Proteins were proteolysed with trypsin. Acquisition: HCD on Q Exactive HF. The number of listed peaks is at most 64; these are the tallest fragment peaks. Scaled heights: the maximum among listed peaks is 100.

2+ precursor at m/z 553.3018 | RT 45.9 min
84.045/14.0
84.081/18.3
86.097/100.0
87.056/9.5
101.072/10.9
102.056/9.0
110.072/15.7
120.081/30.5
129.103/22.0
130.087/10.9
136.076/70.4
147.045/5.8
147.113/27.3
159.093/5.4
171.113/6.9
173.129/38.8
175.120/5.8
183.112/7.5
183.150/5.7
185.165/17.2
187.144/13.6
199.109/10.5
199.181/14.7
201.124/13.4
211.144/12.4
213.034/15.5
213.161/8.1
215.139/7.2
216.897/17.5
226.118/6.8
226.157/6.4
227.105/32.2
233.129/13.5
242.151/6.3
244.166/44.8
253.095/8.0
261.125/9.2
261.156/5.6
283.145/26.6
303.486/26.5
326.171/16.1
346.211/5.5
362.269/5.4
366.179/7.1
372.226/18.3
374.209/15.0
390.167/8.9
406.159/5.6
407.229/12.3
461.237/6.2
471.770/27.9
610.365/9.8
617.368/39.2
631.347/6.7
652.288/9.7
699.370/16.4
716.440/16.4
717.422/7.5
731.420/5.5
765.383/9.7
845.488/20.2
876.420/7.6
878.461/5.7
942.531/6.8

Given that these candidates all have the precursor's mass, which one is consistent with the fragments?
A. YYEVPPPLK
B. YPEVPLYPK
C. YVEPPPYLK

Option: B; peptide: YPEVPLYPK. Matched b and y ions: 4 for A, 11 for B and 4 for C.

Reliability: firm
Peak labels: 84.045 immonium E-H2O, 84.081 immonium K-NH3, 86.097 immonium L/I, 102.056 immonium E, 129.103 y1-H2O+, 130.087 y1-NH3+, 136.076 immonium Y, 147.113 y1+, 183.150 int PL-CO, 199.109 int PE-CO, 211.144 int PL, 226.157 y2-H2O+, 227.105 int PE, 233.129 a2+, 244.166 y2+, 261.125 b2+, 326.171 int PEV, 374.209 int PLY, 390.167 b3+, 407.229 y3+, 471.770 y8++, 617.368 y5+, 699.370 b6+, 716.440 y6+, 845.488 y7+, 942.531 y8+